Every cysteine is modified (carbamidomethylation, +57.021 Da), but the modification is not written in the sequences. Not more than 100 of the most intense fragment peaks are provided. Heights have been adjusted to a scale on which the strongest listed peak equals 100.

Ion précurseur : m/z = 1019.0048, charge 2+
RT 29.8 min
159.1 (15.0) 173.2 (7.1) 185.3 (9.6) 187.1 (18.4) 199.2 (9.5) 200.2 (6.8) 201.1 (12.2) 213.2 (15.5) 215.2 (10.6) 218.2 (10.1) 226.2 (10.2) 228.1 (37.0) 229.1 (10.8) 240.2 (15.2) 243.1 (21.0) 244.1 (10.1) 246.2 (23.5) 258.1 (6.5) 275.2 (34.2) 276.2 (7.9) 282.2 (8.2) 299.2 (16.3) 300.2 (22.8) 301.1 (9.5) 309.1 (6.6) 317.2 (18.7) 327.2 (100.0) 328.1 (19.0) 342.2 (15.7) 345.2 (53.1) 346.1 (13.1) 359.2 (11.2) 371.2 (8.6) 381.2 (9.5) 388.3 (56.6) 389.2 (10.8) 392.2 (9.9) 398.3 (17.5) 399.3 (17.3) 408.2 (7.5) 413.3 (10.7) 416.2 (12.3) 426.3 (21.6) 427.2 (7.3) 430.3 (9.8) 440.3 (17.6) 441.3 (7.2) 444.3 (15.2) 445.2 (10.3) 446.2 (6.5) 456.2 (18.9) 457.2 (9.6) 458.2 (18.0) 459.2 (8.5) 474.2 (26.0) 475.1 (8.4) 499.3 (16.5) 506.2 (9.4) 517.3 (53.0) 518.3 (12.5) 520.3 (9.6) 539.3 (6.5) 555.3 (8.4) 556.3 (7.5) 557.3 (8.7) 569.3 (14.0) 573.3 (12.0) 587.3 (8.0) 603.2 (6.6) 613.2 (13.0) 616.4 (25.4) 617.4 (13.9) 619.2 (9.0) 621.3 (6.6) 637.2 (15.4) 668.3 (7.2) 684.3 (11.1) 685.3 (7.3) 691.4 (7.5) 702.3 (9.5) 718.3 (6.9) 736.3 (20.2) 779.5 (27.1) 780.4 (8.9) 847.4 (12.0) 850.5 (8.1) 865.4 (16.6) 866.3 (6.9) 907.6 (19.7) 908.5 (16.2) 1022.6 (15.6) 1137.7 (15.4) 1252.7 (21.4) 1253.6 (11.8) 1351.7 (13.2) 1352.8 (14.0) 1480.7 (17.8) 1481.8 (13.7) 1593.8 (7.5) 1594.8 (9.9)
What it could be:
1. VSGTVIEVDDDGAYVEIGAK | 0.99
Modified residues: none; Chemical formula: C88H141N21O34; Calculated monoisotopic mass: 2035.9950 Da; Error: +0.0 ppm; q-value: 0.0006; From protein: Ribosomal protein S1 homologue (S1, Q70DX8); Residues: 144-163
Marked peaks: 159.1 (a(2)); 187.1 (b(2)); 201.1 (y(2)-NH3); 218.2 (y(2)); 226.2 (b(3)-H2O); 244.1 (b(3)); 258.1 (y(3)-NH3); 275.2 (y(3)); 317.2 (a(4)); 327.2 (b(4)-H2O); 345.2 (b(4)); 388.3 (y(4)); 389.2 (y(4) isotope); 416.2 (a(5)); 426.3 (b(5)-H2O); 444.3 (b(5)); 517.3 (y(5)); 518.3 (y(5) isotope); 539.3 (b(6)-H2O); 557.3 (b(6)); 569.3 (y(11)²⁺); 616.4 (y(6)); 668.3 (b(7)-H2O); 779.5 (y(7)); 780.4 (y(7) isotope); 850.5 (y(8)); 907.6 (y(9)); 1022.6 (y(10)); 1137.7 (y(11)); 1252.7 (y(12)); 1253.6 (y(12) isotope); 1351.7 (y(13)); 1352.8 (y(13) isotope); 1480.7 (y(14)); 1481.8 (y(14) isotope); 1593.8 (y(15))

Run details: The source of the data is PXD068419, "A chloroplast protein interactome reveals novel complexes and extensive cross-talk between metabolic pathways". Origin (species): Chlamydomonas reinhardtii. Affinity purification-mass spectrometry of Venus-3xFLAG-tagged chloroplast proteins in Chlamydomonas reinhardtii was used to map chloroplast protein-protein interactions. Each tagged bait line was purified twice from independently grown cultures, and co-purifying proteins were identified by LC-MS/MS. Sample details: material: cells; genotype: expressing Venus-3xFLAG-tagged chloroplast protein; treatment: anti-FLAG affinity purification; medium: TP medium, air bubbling, 150 umol photons m-2 s-1 light; extract: FLAG pull-down eluate, in-gel tryptic digest. Enzymatic digestion was performed using trypsin. Analysis was carried out on Orbitrap Fusion Lumos. Fragment tolerance: 0.5 m/z.